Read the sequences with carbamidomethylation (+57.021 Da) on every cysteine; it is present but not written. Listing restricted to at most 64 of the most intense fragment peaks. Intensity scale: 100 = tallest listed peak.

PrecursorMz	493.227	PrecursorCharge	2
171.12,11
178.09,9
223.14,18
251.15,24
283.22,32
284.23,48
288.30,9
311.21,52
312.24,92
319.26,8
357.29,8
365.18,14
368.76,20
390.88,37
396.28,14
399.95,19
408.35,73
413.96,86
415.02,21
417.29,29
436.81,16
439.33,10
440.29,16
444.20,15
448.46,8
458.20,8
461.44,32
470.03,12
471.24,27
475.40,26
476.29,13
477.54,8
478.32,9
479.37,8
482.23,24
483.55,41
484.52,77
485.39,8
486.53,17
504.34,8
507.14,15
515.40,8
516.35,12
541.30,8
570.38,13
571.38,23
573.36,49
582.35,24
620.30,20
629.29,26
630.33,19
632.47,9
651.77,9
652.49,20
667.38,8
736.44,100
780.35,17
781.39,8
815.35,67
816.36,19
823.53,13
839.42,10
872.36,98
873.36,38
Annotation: y3 +GDK at 319.26, y4 +Y at 482.23, y5 +M[Oxidation] at 629.29, y6 +W at 815.35, y6^2 at 408.35, y7 +G at 872.36, y7^2 at 436.81, b2 +IG at 171.12, b3 +W at 357.29, b4 +M[Oxidation] at 504.34, b5 +Y at 667.38, b7 +GD at 839.42, precursor-H2O^2 at 484.52, y6+i at 816.36, y7+i at 873.36
Match: IGWM[Oxidation]YGDK
Assignment confidence: very strong
Modified residues: oxidation on M4
Chemical formula: C45H64N10O13S
Monoisotopic mass: 984.4375 Da
Intensity explained: 30%
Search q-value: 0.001

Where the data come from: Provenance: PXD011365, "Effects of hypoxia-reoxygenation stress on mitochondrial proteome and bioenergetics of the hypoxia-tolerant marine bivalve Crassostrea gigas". The sample under study is from Magallana gigas. Sample conditions: material: gill mitochondria; extract: phosphoprotein-enriched mitochondrial proteins. enzyme=trypsin. Fragmented using CID. The fragment scans are low resolution (about ±0.5 m/z).